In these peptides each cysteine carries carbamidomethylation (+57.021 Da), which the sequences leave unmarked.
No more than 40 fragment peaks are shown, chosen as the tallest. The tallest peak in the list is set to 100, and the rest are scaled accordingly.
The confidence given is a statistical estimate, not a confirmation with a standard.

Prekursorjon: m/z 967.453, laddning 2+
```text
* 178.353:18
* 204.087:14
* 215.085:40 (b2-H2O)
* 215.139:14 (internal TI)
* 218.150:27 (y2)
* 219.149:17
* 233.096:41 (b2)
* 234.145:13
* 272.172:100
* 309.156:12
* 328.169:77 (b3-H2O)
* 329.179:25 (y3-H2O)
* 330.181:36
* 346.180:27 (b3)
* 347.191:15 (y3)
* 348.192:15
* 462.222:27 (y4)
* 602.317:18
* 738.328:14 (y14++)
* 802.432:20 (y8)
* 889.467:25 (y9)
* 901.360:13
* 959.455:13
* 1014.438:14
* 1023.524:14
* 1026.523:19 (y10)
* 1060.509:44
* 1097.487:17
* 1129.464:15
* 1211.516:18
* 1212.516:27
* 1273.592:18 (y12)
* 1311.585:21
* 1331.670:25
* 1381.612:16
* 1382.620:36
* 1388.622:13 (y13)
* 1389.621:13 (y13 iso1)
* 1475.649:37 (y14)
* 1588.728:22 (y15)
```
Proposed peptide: MTIISDSCHSGGLIDEAK - 99%
Calculated mass: 1932.8921 Da
Explained intensity: 48%
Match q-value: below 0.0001
Precursor neutral mass: 1932.891 Da

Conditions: The sample was taken from Arabidopsis thaliana. Label-free proteomics of Arabidopsis seedlings overexpressing AtYchF1 or AtRPS7 in their respective knockdown mutant backgrounds. Lines expressing interaction-deficient mutant forms are included to assess the functional significance of the YchF1–RPS7 interaction, with Columbia wild type as a control. The digest was prepared with trypsin. Instrument: Orbitrap Fusion Lumos (fragmentation by HCD).